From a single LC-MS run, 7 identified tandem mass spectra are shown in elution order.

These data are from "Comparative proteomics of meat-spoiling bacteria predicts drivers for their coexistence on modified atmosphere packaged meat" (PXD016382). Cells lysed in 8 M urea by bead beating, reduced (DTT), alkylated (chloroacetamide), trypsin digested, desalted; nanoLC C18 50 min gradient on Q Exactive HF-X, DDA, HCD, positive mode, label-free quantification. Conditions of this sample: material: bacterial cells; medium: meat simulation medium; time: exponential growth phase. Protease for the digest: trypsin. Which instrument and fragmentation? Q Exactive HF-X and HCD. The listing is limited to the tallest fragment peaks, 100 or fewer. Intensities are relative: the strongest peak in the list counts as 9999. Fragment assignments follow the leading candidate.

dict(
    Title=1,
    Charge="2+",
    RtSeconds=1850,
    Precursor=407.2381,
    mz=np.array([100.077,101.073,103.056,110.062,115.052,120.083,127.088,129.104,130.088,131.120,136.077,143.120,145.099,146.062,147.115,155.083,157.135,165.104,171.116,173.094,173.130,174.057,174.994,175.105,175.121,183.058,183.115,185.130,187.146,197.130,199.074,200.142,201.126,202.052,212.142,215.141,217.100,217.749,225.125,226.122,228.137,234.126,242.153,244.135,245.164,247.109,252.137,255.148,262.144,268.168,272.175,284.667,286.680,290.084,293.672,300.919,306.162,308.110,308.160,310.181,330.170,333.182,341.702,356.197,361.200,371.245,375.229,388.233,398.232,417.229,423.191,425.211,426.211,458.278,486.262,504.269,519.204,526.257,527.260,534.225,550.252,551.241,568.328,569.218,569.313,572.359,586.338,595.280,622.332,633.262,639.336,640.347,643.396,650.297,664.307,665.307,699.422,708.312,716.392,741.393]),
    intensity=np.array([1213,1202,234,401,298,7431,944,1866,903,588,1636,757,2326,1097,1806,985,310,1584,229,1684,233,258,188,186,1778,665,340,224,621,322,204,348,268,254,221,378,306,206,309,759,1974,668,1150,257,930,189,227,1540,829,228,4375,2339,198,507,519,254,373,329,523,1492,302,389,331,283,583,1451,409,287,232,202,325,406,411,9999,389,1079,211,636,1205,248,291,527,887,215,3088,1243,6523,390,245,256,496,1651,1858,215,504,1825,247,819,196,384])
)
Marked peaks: 175.121 y_1 +R, 272.175 y_2 +P, 371.245 y_3 +V, 458.278 y_4 +S, 586.338 y_5 +Q, 293.672 y_5^2+, 699.422 y_6 +L, 115.052 b_2 +GG, 228.137 b_3 +L, 356.197 b_4 +Q, 255.148 y_2-NH3, 568.328 y_5-H2O, 569.313 y_5-NH3, 284.667 y_5-H2O^2+, 341.702 y_6-NH3^2+, 622.332 b_7-NH3, 200.142 a_3, 398.232 p-H2O^2+, 101.073 imm. Q
Best match: GGLQSVPR
Estimated probability: 99%
Runners-up: n/a
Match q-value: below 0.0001
Organism: Leuconostoc gelidum

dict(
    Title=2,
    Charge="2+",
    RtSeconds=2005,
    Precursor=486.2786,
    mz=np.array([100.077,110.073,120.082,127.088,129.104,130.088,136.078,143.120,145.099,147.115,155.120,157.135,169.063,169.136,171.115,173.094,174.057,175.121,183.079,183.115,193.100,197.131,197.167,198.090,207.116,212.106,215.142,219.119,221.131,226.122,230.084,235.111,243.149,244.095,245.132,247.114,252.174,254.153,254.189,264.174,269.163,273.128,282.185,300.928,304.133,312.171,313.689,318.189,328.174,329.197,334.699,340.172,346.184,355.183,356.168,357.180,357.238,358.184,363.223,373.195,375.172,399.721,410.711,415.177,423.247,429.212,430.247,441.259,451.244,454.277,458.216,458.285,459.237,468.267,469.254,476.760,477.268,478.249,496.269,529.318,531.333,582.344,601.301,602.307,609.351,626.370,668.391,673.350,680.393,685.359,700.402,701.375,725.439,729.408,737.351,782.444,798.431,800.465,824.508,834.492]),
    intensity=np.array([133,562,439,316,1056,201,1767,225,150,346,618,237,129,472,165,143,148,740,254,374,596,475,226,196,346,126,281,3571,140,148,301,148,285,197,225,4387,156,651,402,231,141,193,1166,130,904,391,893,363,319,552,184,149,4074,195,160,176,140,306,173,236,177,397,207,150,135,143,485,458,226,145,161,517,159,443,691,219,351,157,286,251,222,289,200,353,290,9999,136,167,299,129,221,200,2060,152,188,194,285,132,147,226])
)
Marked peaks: 175.121 y_1 +R, 329.197 y_3 +PG, 430.247 y_4 +T, 529.318 y_5 +V, 626.370 y_6 +P, 313.689 y_6^2+, 725.439 y_7 +V, 363.223 y_7^2+, 824.508 y_8 +V, 247.114 b_2 +M(+15.99)V, 346.184 b_3 +V, 312.171 y_3-NH3, 207.116 y_4-NH3^2+, 183.115 b_2-CH4SO, 282.185 b_3-CH4SO, 328.174 b_3-H2O, 219.119 a_2, 318.189 a_3, 454.277 p-CH4SO^2+, 477.268 p-H2O^2+, 169.136 int VP-CO, 197.131 int VP
Best match: M(+15.99)VVPVTPGR
Estimated probability: 99%
Runners-up: n/a
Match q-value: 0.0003
Organism: Leuconostoc gelidum

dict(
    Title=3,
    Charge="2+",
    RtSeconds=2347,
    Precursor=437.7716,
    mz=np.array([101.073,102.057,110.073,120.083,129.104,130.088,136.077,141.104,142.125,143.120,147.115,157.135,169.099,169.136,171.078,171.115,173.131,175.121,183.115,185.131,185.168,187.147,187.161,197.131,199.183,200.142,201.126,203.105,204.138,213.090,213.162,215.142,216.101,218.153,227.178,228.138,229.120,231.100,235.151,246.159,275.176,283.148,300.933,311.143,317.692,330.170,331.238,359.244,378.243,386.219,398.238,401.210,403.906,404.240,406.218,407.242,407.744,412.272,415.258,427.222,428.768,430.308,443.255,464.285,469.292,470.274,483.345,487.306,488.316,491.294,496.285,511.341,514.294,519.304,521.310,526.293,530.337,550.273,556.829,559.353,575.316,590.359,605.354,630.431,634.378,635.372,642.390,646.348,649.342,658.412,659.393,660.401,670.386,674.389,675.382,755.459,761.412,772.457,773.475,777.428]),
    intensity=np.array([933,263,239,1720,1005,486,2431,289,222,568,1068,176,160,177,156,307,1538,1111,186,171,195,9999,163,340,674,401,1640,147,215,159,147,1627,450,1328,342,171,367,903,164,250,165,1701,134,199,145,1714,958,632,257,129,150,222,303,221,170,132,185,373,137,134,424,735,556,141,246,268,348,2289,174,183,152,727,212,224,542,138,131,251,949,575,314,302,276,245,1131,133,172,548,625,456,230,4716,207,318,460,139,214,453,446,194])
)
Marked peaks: 147.115 y_1 +K, 218.153 y_2 +A, 331.238 y_3 +I, 430.308 y_4 +V, 559.353 y_5 +E, 660.401 y_6 +T, 215.142 b_2 +TL, 129.104 y_1-H2O, 130.088 y_1-NH3, 200.142 y_2-H2O, 201.126 y_2-NH3, 642.390 y_6-H2O, 378.243 y_7-H2O^2+, 197.131 b_2-H2O, 427.222 b_4-H2O, 526.293 b_5-H2O, 187.147 a_2, 428.768 p-H2O^2+, 157.135 int IA-CO, 185.131 int IA, 185.168 int VI-CO, 203.105 int TE-CO, 213.090 int TE-H2O, 213.162 int VI, 229.120 int EV, 231.100 int TE, 330.170 int TEV, 443.255 int LTEV, 102.057 imm. E
Best match: TLTEVIAK
Estimated probability: 99%
Runners-up: n/a
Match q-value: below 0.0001

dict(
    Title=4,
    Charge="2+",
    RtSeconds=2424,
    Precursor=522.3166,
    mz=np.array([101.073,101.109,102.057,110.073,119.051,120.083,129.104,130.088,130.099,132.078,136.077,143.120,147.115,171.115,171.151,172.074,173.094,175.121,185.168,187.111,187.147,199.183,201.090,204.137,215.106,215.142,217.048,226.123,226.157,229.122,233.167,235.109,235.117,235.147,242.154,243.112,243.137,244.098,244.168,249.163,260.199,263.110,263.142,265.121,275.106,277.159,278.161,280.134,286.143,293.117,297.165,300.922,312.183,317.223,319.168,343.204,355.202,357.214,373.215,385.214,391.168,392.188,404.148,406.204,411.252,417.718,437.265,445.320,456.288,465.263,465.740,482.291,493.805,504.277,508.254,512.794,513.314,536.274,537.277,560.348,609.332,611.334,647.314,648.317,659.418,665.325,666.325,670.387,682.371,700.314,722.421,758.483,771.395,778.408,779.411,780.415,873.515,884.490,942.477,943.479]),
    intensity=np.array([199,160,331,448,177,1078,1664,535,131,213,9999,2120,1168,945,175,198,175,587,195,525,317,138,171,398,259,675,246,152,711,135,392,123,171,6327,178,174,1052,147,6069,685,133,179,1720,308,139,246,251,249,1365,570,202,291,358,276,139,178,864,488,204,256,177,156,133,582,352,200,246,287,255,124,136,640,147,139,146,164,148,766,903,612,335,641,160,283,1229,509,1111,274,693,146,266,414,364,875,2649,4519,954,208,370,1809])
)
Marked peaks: 147.115 y_1 +K, 204.137 y_2 +G, 317.223 y_3 +I, 445.320 y_4 +K, 560.348 y_5 +D, 659.418 y_6 +V, 758.483 y_7 +V, 873.515 y_8 +D, 437.265 y_8^2+, 493.805 y_9^2+ +L, 171.115 b_2 +GL, 286.143 b_3 +D, 385.214 b_4 +V, 129.104 y_1-H2O, 130.088 y_1-NH3, 187.111 y_2-NH3, 355.202 b_7-H2O^2+, 143.120 a_2, 513.314 p-H2O^2+, 101.109 imm. K
Best match: GLDVVDKIGK
Estimated probability: 99%
Runners-up: n/a
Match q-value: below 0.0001

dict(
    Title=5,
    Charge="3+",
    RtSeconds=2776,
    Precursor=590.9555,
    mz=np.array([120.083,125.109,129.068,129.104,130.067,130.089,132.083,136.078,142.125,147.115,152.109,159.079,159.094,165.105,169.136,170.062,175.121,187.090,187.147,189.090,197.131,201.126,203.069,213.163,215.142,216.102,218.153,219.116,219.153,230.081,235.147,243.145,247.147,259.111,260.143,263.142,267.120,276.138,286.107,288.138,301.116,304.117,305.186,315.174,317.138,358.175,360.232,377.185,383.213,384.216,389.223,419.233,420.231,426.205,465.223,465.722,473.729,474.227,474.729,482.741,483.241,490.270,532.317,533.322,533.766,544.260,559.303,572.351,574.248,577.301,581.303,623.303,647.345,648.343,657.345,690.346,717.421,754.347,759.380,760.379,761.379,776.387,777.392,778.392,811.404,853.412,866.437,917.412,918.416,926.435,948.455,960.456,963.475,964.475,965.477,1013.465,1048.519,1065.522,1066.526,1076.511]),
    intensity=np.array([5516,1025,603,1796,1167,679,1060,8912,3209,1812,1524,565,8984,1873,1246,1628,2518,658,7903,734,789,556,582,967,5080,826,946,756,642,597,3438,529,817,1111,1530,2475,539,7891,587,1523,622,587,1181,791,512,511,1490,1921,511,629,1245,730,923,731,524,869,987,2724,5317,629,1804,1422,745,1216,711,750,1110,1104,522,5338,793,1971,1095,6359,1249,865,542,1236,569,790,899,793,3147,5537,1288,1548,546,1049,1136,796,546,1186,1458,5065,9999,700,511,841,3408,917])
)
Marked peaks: 175.121 y_1 +R, 377.185 y_3 +SD, 490.270 y_4 +L, 577.301 y_5 +S, 648.343 y_6 +A, 811.404 y_7 +Y, 926.435 y_8 +D, 1013.465 y_9 +S, 243.145 b_2 +NK, 358.175 b_3 +D, 544.260 b_4 +W, 657.345 b_5 +I, 960.456 b_8 +TSD, 286.107 int TSD-H2O, 304.117 int TSD, 136.078 imm. Y, 159.094 imm. W
Best match: NKDWITSDYASLSDR
Estimated probability: 99%
Runners-up: n/a
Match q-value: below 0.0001

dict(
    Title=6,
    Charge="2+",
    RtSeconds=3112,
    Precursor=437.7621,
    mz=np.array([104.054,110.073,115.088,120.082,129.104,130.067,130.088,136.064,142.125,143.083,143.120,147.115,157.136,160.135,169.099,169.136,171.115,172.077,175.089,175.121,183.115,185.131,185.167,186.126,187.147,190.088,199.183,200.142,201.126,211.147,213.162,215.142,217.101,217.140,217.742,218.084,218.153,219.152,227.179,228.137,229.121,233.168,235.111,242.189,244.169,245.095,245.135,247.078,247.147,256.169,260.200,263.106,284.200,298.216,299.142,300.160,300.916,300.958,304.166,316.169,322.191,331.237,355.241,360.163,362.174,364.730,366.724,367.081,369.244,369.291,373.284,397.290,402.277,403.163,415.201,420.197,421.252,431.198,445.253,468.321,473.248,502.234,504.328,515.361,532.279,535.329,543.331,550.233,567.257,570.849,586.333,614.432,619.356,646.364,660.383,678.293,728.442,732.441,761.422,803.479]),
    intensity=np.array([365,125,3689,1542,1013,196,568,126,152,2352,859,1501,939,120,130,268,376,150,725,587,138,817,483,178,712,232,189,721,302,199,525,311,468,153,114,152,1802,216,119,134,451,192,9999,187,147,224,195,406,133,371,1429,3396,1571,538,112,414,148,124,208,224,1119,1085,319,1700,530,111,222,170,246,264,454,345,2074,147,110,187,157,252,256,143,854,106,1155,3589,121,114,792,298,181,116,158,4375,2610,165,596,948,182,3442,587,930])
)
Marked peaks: 147.115 y_1 +K, 260.200 y_2 +L, 373.284 y_3 +I, 504.328 y_4 +M, 619.356 y_5 +D, 732.441 y_6 +L, 366.724 y_6^2+, 803.479 y_7 +A, 143.083 b_2 +AA, 256.169 b_3 +L, 502.234 b_5 +DM, 129.104 y_1-H2O, 130.088 y_1-NH3, 242.189 y_2-H2O, 115.088 a_2, 300.160 int ALD, 360.163 int LDM, 431.198 int ALDM, 473.248 int LDMI, 104.054 imm. M
Best match: AALDMILK
Estimated probability: 99%
Runners-up: n/a
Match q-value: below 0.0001

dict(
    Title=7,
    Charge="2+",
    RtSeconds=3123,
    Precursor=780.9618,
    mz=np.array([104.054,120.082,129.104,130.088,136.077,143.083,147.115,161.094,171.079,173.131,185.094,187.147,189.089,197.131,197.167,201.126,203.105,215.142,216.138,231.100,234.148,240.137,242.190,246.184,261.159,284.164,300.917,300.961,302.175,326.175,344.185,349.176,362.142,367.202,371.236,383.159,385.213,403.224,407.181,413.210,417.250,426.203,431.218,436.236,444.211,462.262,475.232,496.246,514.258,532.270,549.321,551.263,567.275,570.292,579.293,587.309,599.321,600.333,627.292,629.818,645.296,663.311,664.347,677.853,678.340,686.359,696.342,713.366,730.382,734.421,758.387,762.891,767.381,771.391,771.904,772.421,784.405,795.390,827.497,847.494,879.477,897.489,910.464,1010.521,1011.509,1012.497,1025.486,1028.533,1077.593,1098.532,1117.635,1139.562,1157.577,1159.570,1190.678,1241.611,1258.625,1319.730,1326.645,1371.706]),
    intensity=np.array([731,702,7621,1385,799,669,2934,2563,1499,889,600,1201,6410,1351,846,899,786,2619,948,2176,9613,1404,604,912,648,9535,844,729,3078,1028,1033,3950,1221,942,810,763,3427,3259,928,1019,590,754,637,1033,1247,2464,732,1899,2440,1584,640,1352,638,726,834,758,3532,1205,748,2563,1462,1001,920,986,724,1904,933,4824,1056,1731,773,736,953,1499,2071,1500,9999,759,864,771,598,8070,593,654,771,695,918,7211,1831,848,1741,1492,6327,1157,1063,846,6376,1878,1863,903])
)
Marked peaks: 147.115 y_1 +K, 246.184 y_2 +V, 734.421 y_6, 847.494 y_7 +L, 1077.593 y_9 +TE, 1190.678 y_10 +I, 1319.730 y_11 +E, 242.190 b_2 +KI, 371.236 b_3 +E, 827.497 b_7, 129.104 y_1-H2O, 130.088 y_1-NH3, 600.333 b_10-NH3^2+, 136.077 imm. Y
Best match: KIEITELPYEVVK
Estimated probability: 90%
Runners-up: n/a
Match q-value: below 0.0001
Likely interfering peptide: TSLTEMLANHLDSK (2+), giving 189.089 b_2, 234.148 y_2, 302.175 b_3, 349.176 y_3, 403.224 b_4, 462.262 y_4, 532.270 b_5, 599.321 y_5, 663.311 b_6, 713.366 y_6, 784.405 y_7, 897.489 y_8, 1028.533 y_9, 1098.532 b_10, 1157.577 y_10, 1258.625 y_11, 1326.645 b_12, 1371.706 y_12